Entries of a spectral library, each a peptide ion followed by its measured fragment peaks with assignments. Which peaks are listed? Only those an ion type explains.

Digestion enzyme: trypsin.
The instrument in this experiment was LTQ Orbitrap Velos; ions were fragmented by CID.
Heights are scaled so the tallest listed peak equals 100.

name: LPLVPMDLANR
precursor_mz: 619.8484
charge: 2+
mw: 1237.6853
peaks:
  - mz: 211.14
    rel_int: 5
    annotation: "b2"
  - mz: 310.21
    rel_int: 20
    annotation: "int PLV"
  - mz: 324.23
    rel_int: 10
    annotation: "b3"
  - mz: 395.30
    rel_int: 22
    annotation: "a4"
  - mz: 408.71
    rel_int: 8
    annotation: "y7^2"
  - mz: 423.30
    rel_int: 40
    annotation: "b4"
  - mz: 473.28
    rel_int: 4
    annotation: "y4"
  - mz: 505.77
    rel_int: 3
    annotation: "y9-H2O^2"
  - mz: 563.31
    rel_int: 13
    annotation: "y10^2"
  - mz: 816.40
    rel_int: 100
    annotation: "y7"
  - mz: 915.47
    rel_int: 7
    annotation: "y8"
  - mz: 1028.55
    rel_int: 5
    annotation: "y9"
Probability correct: 99%

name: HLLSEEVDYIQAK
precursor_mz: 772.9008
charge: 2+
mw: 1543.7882
peaks:
  - mz: 251.15
    rel_int: 30
    annotation: "b2"
  - mz: 329.18
    rel_int: 4
    annotation: "y3-NH3"
  - mz: 346.22
    rel_int: 30
    annotation: "b3-H2O"
  - mz: 364.23
    rel_int: 11
    annotation: "b3"
  - mz: 451.27
    rel_int: 4
    annotation: "b4"
  - mz: 459.29
    rel_int: 8
    annotation: "y4"
  - mz: 580.31
    rel_int: 9
    annotation: "b5"
  - mz: 622.35
    rel_int: 40
    annotation: "y5"
  - mz: 691.34
    rel_int: 3
    annotation: "b6-H2O"
  - mz: 699.85
    rel_int: 4
    annotation: "b12^2"
  - mz: 700.35
    rel_int: 4
    annotation: "b12^2 13C"
  - mz: 709.35
    rel_int: 14
    annotation: "b6"
  - mz: 737.38
    rel_int: 17
    annotation: "y6"
  - mz: 808.42
    rel_int: 11
    annotation: "b7"
  - mz: 836.45
    rel_int: 15
    annotation: "y7"
  - mz: 905.43
    rel_int: 5
    annotation: "b8-H2O"
  - mz: 923.44
    rel_int: 33
    annotation: "b8"
  - mz: 965.49
    rel_int: 18
    annotation: "y8"
  - mz: 1086.51
    rel_int: 11
    annotation: "b9"
  - mz: 1094.53
    rel_int: 13
    annotation: "y9"
  - mz: 1181.57
    rel_int: 60
    annotation: "y10"
  - mz: 1199.59
    rel_int: 18
    annotation: "b10"
  - mz: 1294.65
    rel_int: 100
    annotation: "y11"
  - mz: 1327.64
    rel_int: 8
    annotation: "b11"
  - mz: 1398.68
    rel_int: 5
    annotation: "b12"
  - mz: 1399.69
    rel_int: 5
    annotation: "b12 13C"
  - mz: 1407.73
    rel_int: 9
    annotation: "y12"
Probability correct: 99%

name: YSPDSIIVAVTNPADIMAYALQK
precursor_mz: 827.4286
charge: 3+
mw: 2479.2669
peaks:
  - mz: 459.29
    rel_int: 34
    annotation: "y4"
  - mz: 610.82
    rel_int: 29
    annotation: "y11^2"
  - mz: 622.36
    rel_int: 41
    annotation: "y5"
  - mz: 663.30
    rel_int: 15
    annotation: "b6"
  - mz: 667.84
    rel_int: 48
    annotation: "y12^2"
  - mz: 693.39
    rel_int: 32
    annotation: "y6"
  - mz: 718.36
    rel_int: 76
    annotation: "y13^2"
  - mz: 744.07
    rel_int: 15
    annotation: "y21^3"
  - mz: 767.90
    rel_int: 82
    annotation: "y14^2"
  - mz: 776.38
    rel_int: 28
    annotation: "b7"
  - mz: 803.42
    rel_int: 100
    annotation: "y15^2"
  - mz: 807.41
    rel_int: 11
    annotation: "y7-NH3"
  - mz: 852.95
    rel_int: 34
    annotation: "y16^2"
  - mz: 857.44
    rel_int: 16
    annotation: "b8-H2O"
  - mz: 875.45
    rel_int: 79
    annotation: "b8"
  - mz: 909.50
    rel_int: 15
    annotation: "y17^2"
  - mz: 928.47
    rel_int: 18
    annotation: "b9-H2O"
  - mz: 937.52
    rel_int: 11
    annotation: "y8"
  - mz: 946.49
    rel_int: 68
    annotation: "b9"
  - mz: 1045.56
    rel_int: 62
    annotation: "b10"
  - mz: 1052.55
    rel_int: 18
    annotation: "y9"
  - mz: 1115.59
    rel_int: 16
    annotation: "y21^2"
  - mz: 1146.61
    rel_int: 24
    annotation: "b11"
  - mz: 1220.62
    rel_int: 16
    annotation: "y11"
Probability correct: 99%

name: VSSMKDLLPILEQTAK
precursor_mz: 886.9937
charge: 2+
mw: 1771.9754
peaks:
  - mz: 387.17
    rel_int: 3
    annotation: "b4-H2O"
  - mz: 447.26
    rel_int: 5
    annotation: "y4"
  - mz: 470.30
    rel_int: 3
    annotation: "int KDLL"
  - mz: 533.27
    rel_int: 7
    annotation: "b5"
  - mz: 576.30
    rel_int: 9
    annotation: "y5"
  - mz: 630.29
    rel_int: 4
    annotation: "b6-H2O"
  - mz: 648.30
    rel_int: 11
    annotation: "b6"
  - mz: 684.90
    rel_int: 9
    annotation: "y12^2"
  - mz: 689.38
    rel_int: 14
    annotation: "y6"
  - mz: 750.44
    rel_int: 3
    annotation: "y13^2"
  - mz: 761.38
    rel_int: 23
    annotation: "b7"
  - mz: 793.94
    rel_int: 8
    annotation: "y14^2"
  - mz: 837.46
    rel_int: 4
    annotation: "y15^2"
  - mz: 856.46
    rel_int: 9
    annotation: "b8-H2O"
  - mz: 874.47
    rel_int: 76
    annotation: "b8"
  - mz: 878.48
    rel_int: 3
    annotation: "precursor-NH3^2"
  - mz: 899.52
    rel_int: 100
    annotation: "y8"
  - mz: 1012.60
    rel_int: 33
    annotation: "y9"
  - mz: 1084.62
    rel_int: 5
    annotation: "b10"
  - mz: 1125.69
    rel_int: 16
    annotation: "y10"
  - mz: 1197.71
    rel_int: 4
    annotation: "b11"
  - mz: 1240.71
    rel_int: 35
    annotation: "y11"
  - mz: 1326.73
    rel_int: 6
    annotation: "b12"
  - mz: 1368.79
    rel_int: 6
    annotation: "y12"
Probability correct: 99%